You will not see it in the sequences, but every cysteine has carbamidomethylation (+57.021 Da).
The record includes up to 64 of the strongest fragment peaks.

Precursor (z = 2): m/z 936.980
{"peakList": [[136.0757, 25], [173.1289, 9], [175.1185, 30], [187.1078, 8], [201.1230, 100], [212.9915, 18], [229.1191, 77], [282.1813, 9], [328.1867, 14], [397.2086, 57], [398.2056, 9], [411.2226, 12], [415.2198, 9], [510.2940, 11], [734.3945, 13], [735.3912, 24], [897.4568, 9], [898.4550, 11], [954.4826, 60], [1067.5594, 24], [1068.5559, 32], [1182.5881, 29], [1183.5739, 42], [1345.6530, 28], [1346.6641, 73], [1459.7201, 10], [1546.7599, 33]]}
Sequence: DIVSLYDLGYGNGAFLR (99%)
Molecular formula: C86H129N21O26; Bond coverage: 10 of 16; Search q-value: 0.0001; Observed mass: 1871.945 Da
Annotation:
175.1185  y1
734.3945  y7
897.4568  y8
954.4826  y9
1067.5594  y10
1182.5881  y11
1345.6530  y12
229.1191  b2
328.1867  b3
415.2198  b4
397.2086  b4-H2O
510.2940  b5-H2O
201.1230  a2
187.1078  int VS
136.0757  imm Y

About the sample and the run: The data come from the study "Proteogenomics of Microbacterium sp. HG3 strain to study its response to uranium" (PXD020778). The biological source of the sample is Microbacterium sp. Experimental condition: strain: HG3. The sample was digested using trypsin. The peptides were measured on Q Exactive HF.